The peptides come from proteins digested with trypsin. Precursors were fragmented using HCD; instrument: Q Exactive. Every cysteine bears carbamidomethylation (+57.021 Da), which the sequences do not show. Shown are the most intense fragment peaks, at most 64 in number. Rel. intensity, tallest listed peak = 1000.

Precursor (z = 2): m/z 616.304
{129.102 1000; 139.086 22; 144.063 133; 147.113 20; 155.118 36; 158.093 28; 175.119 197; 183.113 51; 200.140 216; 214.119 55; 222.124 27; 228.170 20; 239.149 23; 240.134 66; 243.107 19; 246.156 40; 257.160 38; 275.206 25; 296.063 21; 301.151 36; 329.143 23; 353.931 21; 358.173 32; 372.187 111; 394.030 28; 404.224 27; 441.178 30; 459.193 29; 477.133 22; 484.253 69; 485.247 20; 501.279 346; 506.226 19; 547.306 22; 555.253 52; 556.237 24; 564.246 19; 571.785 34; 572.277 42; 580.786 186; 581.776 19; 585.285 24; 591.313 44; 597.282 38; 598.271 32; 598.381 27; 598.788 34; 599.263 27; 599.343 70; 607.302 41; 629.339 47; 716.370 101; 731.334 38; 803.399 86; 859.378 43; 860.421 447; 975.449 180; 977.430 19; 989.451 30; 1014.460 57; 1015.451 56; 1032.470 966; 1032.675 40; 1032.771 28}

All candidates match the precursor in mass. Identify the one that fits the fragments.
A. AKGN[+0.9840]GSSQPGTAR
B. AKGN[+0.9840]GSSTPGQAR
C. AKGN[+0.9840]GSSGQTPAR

Best fit: A

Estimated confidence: 99%
Assignments:
158.093	y1-NH3
175.119	y1
183.113	b2-NH3
200.140	b2
239.149	b3-H2O
240.134	b3-NH3
246.156	y2
257.160	b3
301.151	internal-KGN[+0.9840]
358.173	internal-KGN[+0.9840]G
372.187	b4
404.224	y4
484.253	y5-NH3
501.279	y5
571.785	y12-H2O^2
572.277	y12-NH3^2
580.786	y12^2
607.302	precursor-H2O^2
629.339	y6
716.370	y7
731.334	b8
803.399	y8
860.421	y9
975.449	y10
1014.460	y11-H2O
1015.451	y11-NH3
1032.470	y11